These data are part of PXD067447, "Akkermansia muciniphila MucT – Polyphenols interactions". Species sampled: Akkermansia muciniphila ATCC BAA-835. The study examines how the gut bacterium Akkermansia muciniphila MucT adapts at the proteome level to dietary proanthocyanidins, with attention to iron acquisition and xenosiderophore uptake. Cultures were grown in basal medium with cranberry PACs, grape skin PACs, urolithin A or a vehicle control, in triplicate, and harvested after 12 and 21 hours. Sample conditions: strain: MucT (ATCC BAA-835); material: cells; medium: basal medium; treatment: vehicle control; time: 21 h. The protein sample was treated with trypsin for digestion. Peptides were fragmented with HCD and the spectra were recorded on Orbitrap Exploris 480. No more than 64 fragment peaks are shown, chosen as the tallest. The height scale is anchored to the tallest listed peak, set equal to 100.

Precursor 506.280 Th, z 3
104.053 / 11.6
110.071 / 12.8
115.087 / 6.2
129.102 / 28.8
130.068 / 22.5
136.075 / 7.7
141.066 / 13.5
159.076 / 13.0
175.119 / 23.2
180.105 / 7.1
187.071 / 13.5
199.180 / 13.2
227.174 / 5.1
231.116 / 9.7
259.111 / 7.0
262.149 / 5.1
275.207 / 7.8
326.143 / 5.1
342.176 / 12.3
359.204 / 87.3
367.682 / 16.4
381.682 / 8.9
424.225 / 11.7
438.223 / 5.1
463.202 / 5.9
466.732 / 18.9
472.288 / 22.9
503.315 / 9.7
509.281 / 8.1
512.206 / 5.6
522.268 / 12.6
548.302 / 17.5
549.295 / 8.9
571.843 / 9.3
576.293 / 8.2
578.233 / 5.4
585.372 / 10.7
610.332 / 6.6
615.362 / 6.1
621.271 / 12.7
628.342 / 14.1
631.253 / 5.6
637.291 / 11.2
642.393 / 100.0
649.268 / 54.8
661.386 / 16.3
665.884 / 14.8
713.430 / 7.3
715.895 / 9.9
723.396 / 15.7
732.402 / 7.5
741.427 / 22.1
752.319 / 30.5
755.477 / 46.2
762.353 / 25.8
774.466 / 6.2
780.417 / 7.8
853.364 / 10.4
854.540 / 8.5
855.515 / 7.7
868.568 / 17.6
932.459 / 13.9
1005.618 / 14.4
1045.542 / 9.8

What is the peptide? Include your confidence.
ADTSHHIIGLIPSR 0.99

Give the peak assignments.
110.071 [imm(H)], 159.076 [a2], 175.119 [y1], 180.105 [y3++], 187.071 [b2], 199.180 [int. II-CO], 227.174 [int. II], 262.149 [y2], 326.143 [int. TSH], 342.176 [y3-NH3], 359.204 [y3], 381.682 [b7++], 438.223 [b8++], 463.202 [int. TSHH], 466.732 [b9++], 472.288 [y4], 503.315 [y9++], 512.206 [b5], 571.843 [y10++], 585.372 [y5], 615.362 [y11++], 621.271 [a6], 628.342 [b12++], 631.253 [b6-H2O], 642.393 [y6], 649.268 [b6], 665.884 [y12++], 723.396 [y13++], 755.477 [y7], 762.353 [b7], 868.568 [y8], 932.459 [b9], 1005.618 [y9], 1045.542 [b10]

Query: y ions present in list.
y1, y2, y3, y4, y5, y6, y7, y8, y9, y10, y11, y12 and y13.

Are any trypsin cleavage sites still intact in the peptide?
There are none.

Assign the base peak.
m/z 642.393 is identified as y6, representing the last 6 residues (GLIPSR), charge 1+.

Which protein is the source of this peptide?
3-deoxy-manno-octulosonate cytidylyltransferase (kdsB, B2ULW9), residues 3 to 16.